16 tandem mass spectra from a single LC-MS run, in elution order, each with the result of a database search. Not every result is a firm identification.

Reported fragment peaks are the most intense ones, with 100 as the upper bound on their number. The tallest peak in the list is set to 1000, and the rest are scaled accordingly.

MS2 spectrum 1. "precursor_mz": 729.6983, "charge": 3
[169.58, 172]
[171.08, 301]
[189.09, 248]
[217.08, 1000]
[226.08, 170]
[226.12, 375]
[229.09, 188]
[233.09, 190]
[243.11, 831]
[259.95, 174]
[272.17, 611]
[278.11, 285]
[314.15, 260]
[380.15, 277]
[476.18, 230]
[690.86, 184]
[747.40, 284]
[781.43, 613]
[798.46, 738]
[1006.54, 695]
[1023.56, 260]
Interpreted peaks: 189.09 a_2, 217.08 b_2, 226.12 PQ internal, 229.09 GGGG internal, 243.11 NQ internal, 272.17 y_2, 278.11 YN internal, 314.15 NQA internal, 380.15 b_3, 476.18 b_4-18, 690.86 y_14^2, 747.40 y_15^2, 781.43 y_7-17, 798.46 y_7, 1006.54 y_9-17, 1023.56 y_9
Sequence: TDYNQALGGGGQ(deam)PQPTTARPR via the M+1 peak
Conf.: tentative
Other candidates: TDYNQALGGGGQPQ(deam)PTTARPR via the M+1 peak, speculative; TDYNQALGGGGQPQPTTARPR via the M+2 peak, speculative
The extra dalton could be deamidation or an isotope peak.

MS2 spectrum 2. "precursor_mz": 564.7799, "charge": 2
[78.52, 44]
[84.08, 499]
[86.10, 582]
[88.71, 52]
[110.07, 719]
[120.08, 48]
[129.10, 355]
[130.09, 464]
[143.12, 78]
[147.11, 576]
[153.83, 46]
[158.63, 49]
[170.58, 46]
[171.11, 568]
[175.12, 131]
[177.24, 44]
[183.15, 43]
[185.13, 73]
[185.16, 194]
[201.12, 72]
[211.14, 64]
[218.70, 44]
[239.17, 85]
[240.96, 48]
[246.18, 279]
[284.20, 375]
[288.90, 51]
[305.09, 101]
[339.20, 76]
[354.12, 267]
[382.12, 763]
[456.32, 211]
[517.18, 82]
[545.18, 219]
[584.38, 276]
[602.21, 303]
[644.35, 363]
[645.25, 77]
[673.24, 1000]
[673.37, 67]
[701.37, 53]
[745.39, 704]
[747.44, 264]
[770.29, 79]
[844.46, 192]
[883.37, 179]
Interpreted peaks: 84.08 Imm-K-17, 86.10 Imm-L/I, 110.07 Imm-H, 129.10 y_1-18, 130.09 y_1-17, 147.11 y_1, 183.15 PL-28 internal, 211.14 PL internal, 246.18 y_2, 354.12 a_3, 382.12 b_3, 456.32 y_4, 517.18 a_4, 545.18 b_4, 584.38 y_6, 602.21 b_5, 645.25 a_6, 673.24 b_6, 747.44 y_7, 770.29 b_7, 883.37 b_8
Sequence: C(pyrocam)THYGAPLVK
Conf.: fair

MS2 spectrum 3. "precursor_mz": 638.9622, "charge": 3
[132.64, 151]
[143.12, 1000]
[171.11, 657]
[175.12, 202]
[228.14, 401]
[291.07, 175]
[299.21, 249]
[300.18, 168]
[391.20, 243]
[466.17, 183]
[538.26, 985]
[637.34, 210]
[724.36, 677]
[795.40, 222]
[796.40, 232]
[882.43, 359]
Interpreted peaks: 143.12 a_2, 171.11 b_2, 175.12 y_1, 228.14 b_3, 391.20 y_3, 538.26 y_4, 637.34 y_5, 724.36 y_6, 795.40 y_7, 796.40 y_7 iso1, 882.43 y_8
Sequence: AVGVNSGGM(ox)DQSASVFSER via the M+1 peak
Conf.: good

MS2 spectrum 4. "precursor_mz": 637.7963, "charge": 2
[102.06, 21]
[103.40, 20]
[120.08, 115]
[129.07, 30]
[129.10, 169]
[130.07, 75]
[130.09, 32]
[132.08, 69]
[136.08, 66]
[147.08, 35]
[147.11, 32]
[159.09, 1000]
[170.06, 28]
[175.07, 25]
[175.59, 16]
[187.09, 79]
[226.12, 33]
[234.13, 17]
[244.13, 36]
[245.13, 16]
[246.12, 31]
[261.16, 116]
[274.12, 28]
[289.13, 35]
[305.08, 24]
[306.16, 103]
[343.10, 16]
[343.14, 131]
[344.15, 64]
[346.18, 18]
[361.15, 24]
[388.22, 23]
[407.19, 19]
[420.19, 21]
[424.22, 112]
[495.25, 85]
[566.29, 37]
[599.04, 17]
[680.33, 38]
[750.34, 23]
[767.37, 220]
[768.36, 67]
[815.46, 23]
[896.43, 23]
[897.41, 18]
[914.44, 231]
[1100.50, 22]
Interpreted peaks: 120.08 Imm-F, 129.10 y_1-18, 130.09 y_1-17, 136.08 Imm-Y, 147.08 a_2, 147.11 y_1, 159.09 Imm-W, 175.07 b_2, 244.13 y_2-17, 261.16 y_2, 343.14 b_3-18, 344.15 SNAA internal, 361.15 b_3, 407.19 y_3-17, 420.19 FSNA internal, 424.22 y_3, 495.25 y_4, 566.29 y_5, 680.33 y_6, 750.34 y_7-17, 767.37 y_7, 896.43 y_8-18, 897.41 y_8-17, 914.44 y_8, 1100.50 y_9
Sequence: SSWFSNAAYNK
Conf.: firm

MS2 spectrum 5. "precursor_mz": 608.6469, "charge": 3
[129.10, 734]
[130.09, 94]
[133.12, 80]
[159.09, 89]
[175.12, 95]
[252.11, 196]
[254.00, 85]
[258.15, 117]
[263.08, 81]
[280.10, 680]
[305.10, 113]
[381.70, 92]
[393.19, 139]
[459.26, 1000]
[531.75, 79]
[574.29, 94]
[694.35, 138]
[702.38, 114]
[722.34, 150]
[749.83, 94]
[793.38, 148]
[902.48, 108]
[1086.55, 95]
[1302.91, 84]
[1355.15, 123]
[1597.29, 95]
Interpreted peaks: 129.10 y_1-18, 130.09 y_1-17, 252.11 a_2, 258.15 y_2-17, 263.08 b_2-17, 280.10 b_2, 393.19 b_3, 459.26 y_4, 574.29 y_5, 694.35 a_6, 702.38 y_6, 722.34 b_6, 793.38 b_7, 902.48 y_8
Sequence: (fo)-NHLTDLAETVKDPSQK
Conf.: fair

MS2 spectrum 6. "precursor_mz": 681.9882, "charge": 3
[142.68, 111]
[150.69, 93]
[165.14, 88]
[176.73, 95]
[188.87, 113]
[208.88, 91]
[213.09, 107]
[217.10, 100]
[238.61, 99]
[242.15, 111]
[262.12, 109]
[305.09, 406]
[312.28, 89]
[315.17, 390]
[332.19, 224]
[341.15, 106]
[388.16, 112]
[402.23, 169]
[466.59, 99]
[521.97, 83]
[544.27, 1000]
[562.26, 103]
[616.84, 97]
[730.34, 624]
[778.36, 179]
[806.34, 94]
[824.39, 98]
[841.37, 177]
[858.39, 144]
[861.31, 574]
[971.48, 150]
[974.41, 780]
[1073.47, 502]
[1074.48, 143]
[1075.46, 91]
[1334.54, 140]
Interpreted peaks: 213.09 PD internal, 242.15 LQ internal, 315.17 y_3-17, 332.19 y_3, 341.15 PDQ internal, 388.16 b_3, 544.27 y_5, 730.34 y_7, 841.37 y_8-17, 858.39 y_8, 861.31 b_7, 971.48 y_9, 974.41 b_8, 1073.47 b_9
Sequence: SYHGWDDLVLQGEPDQGK
Conf.: good

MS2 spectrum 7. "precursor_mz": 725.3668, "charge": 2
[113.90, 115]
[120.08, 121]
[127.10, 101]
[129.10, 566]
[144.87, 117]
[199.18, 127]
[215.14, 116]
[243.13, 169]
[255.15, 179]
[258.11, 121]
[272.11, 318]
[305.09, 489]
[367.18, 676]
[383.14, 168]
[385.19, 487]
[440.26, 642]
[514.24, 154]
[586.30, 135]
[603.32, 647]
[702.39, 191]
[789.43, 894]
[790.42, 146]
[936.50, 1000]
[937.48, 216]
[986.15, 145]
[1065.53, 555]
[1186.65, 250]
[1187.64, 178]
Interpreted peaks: 120.08 Imm-F, 215.14 LE-28 internal, 243.13 LE internal, 255.15 y_2-17, 272.11 b_2, 367.18 b_3-18, 385.19 b_3, 440.26 y_4, 514.24 b_4, 586.30 y_5-17, 603.32 y_5, 702.39 y_6, 789.43 y_7, 936.50 y_8, 1065.53 y_9
Sequence: C(pyrocam)KLEFSVYPAPR
Conf.: fair

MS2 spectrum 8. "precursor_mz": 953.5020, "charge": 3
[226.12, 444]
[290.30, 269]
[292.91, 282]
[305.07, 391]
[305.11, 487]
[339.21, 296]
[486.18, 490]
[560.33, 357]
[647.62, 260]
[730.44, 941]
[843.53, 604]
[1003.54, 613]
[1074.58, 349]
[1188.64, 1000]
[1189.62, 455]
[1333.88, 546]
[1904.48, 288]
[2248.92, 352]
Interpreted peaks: 486.18 b_5-18, 560.33 y_5, 730.44 y_7, 843.53 y_8, 1003.54 y_9, 1074.58 y_10, 1188.64 y_11
Sequence: EGTDTSQGKPQIISNINAC(cam)LAVQATIK via the M+1 peak
Conf.: tentative

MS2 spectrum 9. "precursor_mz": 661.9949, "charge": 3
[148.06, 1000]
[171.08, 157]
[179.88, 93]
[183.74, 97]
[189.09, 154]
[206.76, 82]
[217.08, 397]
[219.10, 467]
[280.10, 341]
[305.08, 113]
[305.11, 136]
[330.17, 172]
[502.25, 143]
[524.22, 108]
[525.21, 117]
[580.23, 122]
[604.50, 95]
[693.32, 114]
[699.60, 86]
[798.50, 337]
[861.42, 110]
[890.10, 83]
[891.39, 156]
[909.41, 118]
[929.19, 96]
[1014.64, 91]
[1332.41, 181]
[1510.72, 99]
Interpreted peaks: 148.06 y_1, 189.09 a_2, 217.08 b_2, 219.10 y_2, 330.17 b_3, 502.25 b_5, 693.32 PEHSEL internal
Sequence: TDLTAVPEHSELSELAAAE via the M+1 peak
Conf.: good

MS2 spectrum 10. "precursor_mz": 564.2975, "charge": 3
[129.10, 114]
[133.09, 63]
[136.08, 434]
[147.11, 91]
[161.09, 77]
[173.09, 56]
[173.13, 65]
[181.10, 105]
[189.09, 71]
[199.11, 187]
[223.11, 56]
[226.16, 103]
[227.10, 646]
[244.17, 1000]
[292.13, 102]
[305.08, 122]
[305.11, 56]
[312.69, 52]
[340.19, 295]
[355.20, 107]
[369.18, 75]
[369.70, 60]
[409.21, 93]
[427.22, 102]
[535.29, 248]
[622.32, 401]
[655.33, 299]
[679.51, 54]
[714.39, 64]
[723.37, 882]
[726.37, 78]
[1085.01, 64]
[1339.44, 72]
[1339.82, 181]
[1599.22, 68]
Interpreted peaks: 129.10 y_1-18, 136.08 Imm-Y, 147.11 y_1, 161.09 TS-28 internal, 189.09 TS internal, 199.11 PE-28 internal, 226.16 y_2-18, 227.10 PE internal, 244.17 y_2, 292.13 YQ internal, 340.19 PEL internal, 355.20 y_3-17, 427.22 PELS internal, 535.29 y_4, 622.32 y_5, 655.33 PELSLD internal, 723.37 y_6
Sequence: GAPELSLDAITSYQPK via the M+1 peak
Conf.: good

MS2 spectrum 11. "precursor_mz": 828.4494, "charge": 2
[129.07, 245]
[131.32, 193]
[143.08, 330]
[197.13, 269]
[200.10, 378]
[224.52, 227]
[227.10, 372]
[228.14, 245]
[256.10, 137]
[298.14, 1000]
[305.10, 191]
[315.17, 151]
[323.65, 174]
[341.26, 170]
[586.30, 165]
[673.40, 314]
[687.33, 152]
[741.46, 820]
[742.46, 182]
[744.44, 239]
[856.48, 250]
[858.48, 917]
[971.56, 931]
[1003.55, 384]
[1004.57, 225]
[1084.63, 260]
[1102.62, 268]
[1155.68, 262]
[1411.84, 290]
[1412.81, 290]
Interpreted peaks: 256.10 b_3-18, 298.14 PEA internal, 673.40 y_7, 744.44 y_8, 858.48 y_9, 971.56 y_10, 1084.63 y_11, 1155.68 y_12
Sequence: DGTPEALINAGSLALGR via the M+1 peak
Conf.: good

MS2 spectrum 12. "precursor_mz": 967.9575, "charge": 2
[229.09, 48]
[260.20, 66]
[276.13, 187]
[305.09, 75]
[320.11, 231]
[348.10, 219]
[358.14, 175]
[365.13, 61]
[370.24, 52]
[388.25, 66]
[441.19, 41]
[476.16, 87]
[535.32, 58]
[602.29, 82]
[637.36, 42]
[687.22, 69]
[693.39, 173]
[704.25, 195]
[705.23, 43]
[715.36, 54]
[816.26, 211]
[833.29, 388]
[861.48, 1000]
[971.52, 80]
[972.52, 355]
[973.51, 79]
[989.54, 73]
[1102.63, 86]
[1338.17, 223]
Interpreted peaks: 229.09 NN internal, 260.20 y_2, 276.13 FQ internal, 320.11 a_3, 348.10 b_3, 358.14 NNE internal, 370.24 y_3-18, 388.25 y_3, 476.16 b_4, 535.32 y_4, 602.29 PAGTFQ internal, 687.22 b_6-17, 693.39 y_6, 704.25 b_6, 816.26 b_7-17, 833.29 b_7, 861.48 y_8, 971.52 y_9-18, 972.52 y_9-17, 989.54 y_9, 1102.63 y_10
Sequence: C(pyrocam)GFQNNEIQPAGTFQLK
Conf.: fair

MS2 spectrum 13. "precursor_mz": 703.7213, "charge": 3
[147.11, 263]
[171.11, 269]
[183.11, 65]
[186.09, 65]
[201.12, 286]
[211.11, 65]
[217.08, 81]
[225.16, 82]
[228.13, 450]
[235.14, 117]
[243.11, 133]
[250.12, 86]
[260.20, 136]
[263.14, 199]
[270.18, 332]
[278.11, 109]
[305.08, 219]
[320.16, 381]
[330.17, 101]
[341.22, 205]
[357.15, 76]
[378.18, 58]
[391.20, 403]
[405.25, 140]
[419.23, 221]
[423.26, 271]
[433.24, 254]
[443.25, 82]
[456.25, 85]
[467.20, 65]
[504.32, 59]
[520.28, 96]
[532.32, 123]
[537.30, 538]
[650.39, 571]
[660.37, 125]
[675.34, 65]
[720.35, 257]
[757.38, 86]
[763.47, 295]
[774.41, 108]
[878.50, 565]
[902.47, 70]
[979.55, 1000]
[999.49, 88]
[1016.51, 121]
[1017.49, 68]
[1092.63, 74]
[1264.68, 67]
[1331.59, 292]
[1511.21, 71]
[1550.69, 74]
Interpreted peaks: 147.11 y_1, 171.11 b_2, 186.09 NA internal, 217.08 TD internal, 228.13 VQ internal, 235.14 VY-28 internal, 243.11 QN internal, 250.12 NY-28 internal, 260.20 y_2, 263.14 VY internal, 270.18 b_3, 278.11 NY internal, 320.16 GVY internal, 330.17 ITD internal, 341.22 IIN internal, 357.15 NAGN internal, 391.20 YVQ internal, 405.25 y_3-18, 419.23 GVYV internal, 423.26 y_3, 433.24 b_4, 443.25 ITDI internal, 456.25 DIIN internal, 504.32 a_5, 520.28 y_4-17, 532.32 b_5, 537.30 y_4, 650.39 y_5, 660.37 b_6, 757.38 b_7-17, 763.47 y_6, 774.41 b_7, 878.50 y_7, 902.47 b_9, 979.55 y_8, 999.49 b_10-17, 1016.51 b_10, 1092.63 y_9
Sequence: IGVYVQNAGNITDIINYIK via the M+1 peak
Conf.: good

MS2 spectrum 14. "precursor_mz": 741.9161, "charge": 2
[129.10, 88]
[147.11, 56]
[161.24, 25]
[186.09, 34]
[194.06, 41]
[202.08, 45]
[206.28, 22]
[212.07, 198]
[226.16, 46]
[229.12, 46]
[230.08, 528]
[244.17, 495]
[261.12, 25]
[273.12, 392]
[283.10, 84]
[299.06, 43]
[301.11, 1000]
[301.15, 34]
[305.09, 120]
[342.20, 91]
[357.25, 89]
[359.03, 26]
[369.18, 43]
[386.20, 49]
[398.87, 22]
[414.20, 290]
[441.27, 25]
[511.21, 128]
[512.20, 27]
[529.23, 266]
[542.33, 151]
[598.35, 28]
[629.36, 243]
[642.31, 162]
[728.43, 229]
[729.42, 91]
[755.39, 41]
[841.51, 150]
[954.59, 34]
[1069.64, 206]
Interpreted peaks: 129.10 y_1-18, 147.11 y_1, 186.09 NA internal, 202.08 a_2, 212.07 b_2-18, 226.16 y_2-18, 229.12 ID internal, 230.08 b_2, 244.17 y_2, 273.12 a_3, 283.10 b_3-18, 301.11 b_3, 342.20 IDL internal, 357.25 y_3, 386.20 a_4, 414.20 b_4, 441.27 DLLV internal, 511.21 b_5-18, 512.20 b_5-17, 529.23 b_5, 542.33 y_5, 629.36 y_6, 642.31 b_6, 728.43 y_7, 755.39 b_7, 841.51 y_8, 954.59 y_9, 1069.64 y_10
Sequence: (fo)-SNAIDLLVSGQLPK
Conf.: good

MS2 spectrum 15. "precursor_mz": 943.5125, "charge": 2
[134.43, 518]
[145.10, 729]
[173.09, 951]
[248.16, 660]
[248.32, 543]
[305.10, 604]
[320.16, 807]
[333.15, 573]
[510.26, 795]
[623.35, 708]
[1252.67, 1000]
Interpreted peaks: 145.10 a_2, 173.09 b_2, 248.16 y_2, 320.16 b_3, 333.15 ANF internal, 510.26 y_4, 623.35 y_5, 1252.67 y_11
Sequence: TAFAEIIANFALLDFTK via the M+1 peak
Conf.: good

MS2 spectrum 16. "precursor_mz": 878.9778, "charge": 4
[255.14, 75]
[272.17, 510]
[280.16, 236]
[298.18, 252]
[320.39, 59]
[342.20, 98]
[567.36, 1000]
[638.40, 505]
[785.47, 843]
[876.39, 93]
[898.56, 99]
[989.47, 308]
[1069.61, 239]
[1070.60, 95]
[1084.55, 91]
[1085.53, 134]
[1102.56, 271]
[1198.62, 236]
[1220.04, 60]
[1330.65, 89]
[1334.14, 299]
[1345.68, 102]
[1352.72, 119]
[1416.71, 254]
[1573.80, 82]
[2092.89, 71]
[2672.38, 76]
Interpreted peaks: 255.14 y_2-17, 272.17 y_2, 280.16 PLS-18 internal, 298.18 PLS internal, 342.20 DLL internal, 567.36 y_5, 638.40 y_6, 785.47 y_7, 876.39 b_9, 898.56 y_8, 989.47 b_10, 1069.61 y_10, 1084.55 b_11-18, 1102.56 b_11, 1330.65 b_13, 1345.68 y_12, 1352.72 y_13-64, 1416.71 y_13
Sequence: ATSAETSDLLLLDVVPLSLGVAM(ox)EGNIFAPVVPR via the M+2 peak
Conf.: good

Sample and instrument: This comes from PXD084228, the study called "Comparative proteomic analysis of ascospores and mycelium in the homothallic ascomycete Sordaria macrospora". Species sampled: Sordaria macrospora. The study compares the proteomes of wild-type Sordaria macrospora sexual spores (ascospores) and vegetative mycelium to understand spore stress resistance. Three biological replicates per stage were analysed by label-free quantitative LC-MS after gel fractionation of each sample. Sample conditions: genotype: wild type; medium: SWG medium. Digest: trypsin. Fragmentation by HCD; spectra measured on Q Exactive HF.